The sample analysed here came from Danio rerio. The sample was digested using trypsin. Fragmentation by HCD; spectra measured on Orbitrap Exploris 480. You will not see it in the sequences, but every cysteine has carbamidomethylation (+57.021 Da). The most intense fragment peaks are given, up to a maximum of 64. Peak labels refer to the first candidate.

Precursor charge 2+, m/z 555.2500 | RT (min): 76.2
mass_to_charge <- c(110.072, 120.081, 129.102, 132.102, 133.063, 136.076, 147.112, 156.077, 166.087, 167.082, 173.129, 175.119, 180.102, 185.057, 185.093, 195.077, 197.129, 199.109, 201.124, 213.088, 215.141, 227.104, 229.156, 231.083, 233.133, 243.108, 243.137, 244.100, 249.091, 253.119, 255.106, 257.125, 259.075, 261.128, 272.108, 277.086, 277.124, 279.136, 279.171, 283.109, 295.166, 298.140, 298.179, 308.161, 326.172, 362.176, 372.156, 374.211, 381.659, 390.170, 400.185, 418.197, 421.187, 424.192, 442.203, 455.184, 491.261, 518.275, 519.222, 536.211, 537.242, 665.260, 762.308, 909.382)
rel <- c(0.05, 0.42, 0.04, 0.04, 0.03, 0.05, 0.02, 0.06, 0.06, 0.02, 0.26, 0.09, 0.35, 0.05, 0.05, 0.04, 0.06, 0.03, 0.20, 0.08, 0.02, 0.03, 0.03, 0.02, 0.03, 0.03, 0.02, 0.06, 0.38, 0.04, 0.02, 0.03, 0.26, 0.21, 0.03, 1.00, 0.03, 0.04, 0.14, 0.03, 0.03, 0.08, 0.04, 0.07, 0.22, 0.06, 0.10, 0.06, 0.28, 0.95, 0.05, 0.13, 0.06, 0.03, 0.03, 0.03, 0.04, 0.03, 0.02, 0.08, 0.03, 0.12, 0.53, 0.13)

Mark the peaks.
{"175.12": "y1 +R", "421.19": "y3 +MD", "536.21": "y4 +D", "665.26": "y5 +E", "762.31": "y6 +P", "381.66": "y6²⁺", "909.38": "y7 +F", "201.12": "b2 +SL", "173.13": "a2", "120.08": "Imm-F"}

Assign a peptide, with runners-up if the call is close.
1) SLFPEDMDR (0.99)

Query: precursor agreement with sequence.
A theoretical m/z of 555.2502 puts the error at -0.4 ppm.

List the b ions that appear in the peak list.
b2.